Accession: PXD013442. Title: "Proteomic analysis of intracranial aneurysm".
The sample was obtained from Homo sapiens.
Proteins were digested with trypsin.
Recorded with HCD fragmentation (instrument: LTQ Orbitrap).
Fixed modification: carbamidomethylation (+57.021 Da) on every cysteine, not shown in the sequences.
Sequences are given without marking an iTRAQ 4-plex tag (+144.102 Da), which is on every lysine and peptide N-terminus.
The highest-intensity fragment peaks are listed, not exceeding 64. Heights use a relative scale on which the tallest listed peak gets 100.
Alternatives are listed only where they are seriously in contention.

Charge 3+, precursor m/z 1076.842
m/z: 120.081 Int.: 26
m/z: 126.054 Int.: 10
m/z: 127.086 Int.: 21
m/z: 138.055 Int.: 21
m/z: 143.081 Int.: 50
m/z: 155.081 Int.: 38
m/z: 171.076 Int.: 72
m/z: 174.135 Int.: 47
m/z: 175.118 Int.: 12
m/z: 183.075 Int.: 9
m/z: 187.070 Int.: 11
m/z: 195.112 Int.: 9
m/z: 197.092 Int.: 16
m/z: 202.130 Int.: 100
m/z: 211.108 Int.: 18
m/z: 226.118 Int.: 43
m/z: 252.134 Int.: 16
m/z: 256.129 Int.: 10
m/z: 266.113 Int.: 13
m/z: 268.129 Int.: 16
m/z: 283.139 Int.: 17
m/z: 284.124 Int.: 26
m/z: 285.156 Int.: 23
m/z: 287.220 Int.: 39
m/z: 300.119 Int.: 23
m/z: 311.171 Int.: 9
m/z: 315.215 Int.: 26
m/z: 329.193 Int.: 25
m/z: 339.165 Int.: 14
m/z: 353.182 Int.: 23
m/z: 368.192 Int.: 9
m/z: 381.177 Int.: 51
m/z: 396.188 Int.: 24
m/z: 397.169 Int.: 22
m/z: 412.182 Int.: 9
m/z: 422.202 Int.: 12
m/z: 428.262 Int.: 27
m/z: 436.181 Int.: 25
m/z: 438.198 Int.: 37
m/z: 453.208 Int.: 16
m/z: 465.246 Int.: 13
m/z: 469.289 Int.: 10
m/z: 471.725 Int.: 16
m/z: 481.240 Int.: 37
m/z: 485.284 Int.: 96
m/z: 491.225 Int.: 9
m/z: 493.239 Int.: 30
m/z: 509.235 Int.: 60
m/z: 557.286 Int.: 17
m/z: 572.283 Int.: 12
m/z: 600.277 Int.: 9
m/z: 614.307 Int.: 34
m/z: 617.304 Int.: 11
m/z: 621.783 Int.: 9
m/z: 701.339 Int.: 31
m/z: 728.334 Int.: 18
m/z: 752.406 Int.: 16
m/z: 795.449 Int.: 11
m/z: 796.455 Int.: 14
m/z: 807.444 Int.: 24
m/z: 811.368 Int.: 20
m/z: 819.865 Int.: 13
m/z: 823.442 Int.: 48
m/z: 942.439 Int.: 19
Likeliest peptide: GLP[Oxidation]GPP[Oxidation]GAP[Oxidation]GPQGFQGPPGEP[Oxidation]GEP[Oxidation]GASGPMGPR
Probability correct: 0.15
Runners-up: GLP[Oxidation]GPP[Oxidation]GAP[Oxidation]GPQGFQGPP[Oxidation]GEPGEP[Oxidation]GASGPMGPR, 0.15; another sequence or form, 0.70
Positional isomers that this scan does not fully resolve.
Precursor neutral mass: 3227.504 Da
Labelled peaks, assuming the first: 202.130 b1, 485.284 b4, 509.235 P[Oxidation]GPP[Oxidation]GA internal, 381.177 P[Oxidation]GPP[Oxidation] internal, 823.442 b8, 174.135 a1, 287.220 a2, 438.198 P[Oxidation]GPP[Oxidation]G internal, 614.307 y6, 701.339 y7, 428.262 b3, 120.081 Imm-F, 284.124 PGE internal, 315.215 b2, 329.193 y3, 396.188 P[Oxidation]GPQ internal, 300.119 GEP[Oxidation] internal, 397.169 PGEP[Oxidation] internal, 811.368 y17^2, 942.439 y10, 557.286 y5, 283.139 GPQ internal, 252.134 GPP internal, 453.208 P[Oxidation]GPQG internal, 752.406 b7, 471.725 y10^2, 268.129 P[Oxidation]GP internal, 339.165 PP[Oxidation]GA internal, 266.113 PGE-18 internal, 175.118 y1, 795.449 a8, 600.277 P[Oxidation]GPQGF internal, 412.182 P[Oxidation]GAP[Oxidation]G internal